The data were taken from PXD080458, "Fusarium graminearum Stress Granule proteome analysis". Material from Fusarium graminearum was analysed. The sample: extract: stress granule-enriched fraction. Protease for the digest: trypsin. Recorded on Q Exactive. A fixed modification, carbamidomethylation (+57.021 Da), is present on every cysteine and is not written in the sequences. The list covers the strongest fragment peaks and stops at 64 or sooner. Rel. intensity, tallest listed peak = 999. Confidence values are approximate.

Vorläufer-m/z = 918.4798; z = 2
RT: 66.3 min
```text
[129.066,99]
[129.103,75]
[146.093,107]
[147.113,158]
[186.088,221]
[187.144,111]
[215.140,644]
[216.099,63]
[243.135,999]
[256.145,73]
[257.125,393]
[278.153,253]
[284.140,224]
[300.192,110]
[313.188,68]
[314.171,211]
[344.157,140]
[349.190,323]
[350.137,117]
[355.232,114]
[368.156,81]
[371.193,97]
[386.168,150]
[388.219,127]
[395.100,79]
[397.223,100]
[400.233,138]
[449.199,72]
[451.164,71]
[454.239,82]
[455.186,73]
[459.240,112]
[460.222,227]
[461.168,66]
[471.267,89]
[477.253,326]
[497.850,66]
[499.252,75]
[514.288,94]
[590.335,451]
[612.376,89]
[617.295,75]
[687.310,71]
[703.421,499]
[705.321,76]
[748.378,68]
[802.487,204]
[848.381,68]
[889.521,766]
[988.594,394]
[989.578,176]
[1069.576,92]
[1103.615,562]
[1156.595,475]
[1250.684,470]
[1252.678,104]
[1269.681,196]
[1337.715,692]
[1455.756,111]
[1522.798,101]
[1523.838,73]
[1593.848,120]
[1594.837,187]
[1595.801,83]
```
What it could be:
- IEAGQSFDVSVLLQAMK (very strong, 99%)
PTMs: none | Monoisotopic mass: 1834.9499 Da | Mass error: -2.6 ppm | Intensity explained: 74% | Cleavages seen: 15 of 16 | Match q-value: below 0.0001 | Precursor neutral mass: 1834.945 Da
Matched peaks:
ion	m/z
b2	243.135
y8	889.521
y12	1337.715
a2	215.140
y10	1103.615
y6	703.421
y11	1250.684
y5	590.335
y9	988.594
internal AGQ	257.125
y4	477.253
y3	349.190
y2	278.153
y4-NH3	460.222
internal GQ	186.088
b3	314.171
y7	802.487
y15 M+1	1594.837
y1	147.113
internal EAGQ	386.168
internal AGQS	344.157
y15	1593.848
internal SFD	350.137
internal LLQ	355.232
y4-H2O	459.240
internal SVL	300.192
y14	1522.798
internal AG	129.066
b4	371.193
b5	499.252
y1-H2O	129.103
internal LQA	313.188
b8	848.381
internal QS	216.099